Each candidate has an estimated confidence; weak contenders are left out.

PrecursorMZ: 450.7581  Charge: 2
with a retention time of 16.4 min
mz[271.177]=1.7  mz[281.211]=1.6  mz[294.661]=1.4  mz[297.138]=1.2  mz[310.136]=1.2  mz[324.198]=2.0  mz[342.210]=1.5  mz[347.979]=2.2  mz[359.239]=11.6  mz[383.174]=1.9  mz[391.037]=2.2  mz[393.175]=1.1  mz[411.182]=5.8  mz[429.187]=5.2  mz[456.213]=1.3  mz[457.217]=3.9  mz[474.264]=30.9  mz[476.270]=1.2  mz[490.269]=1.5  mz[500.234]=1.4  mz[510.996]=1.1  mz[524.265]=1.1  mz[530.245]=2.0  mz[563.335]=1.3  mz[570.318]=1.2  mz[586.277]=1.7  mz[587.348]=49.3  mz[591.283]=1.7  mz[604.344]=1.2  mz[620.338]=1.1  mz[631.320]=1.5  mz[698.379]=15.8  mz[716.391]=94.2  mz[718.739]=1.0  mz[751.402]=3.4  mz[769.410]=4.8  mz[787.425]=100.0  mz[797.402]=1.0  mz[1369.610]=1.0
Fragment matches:
359.239  y3 +ALR
474.264  y4 +D
587.348  y5 +L
716.391  y6 +E
787.425  y7 +A
271.177  y2-NH3
342.210  y3-NH3
570.318  y5-NH3
698.379  y6-H2O
769.410  y7-H2O
524.265  b5-H2O
Best match: LAELDALR (0.99)
Monoisotopic mass: 899.5076 Da; Error: -6.6 ppm; Measured neutral mass: 899.502 Da; Residues the ladder does not order: A6-R8

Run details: Peptides were produced with trypsin as the protease. The data come from timsTOF Pro.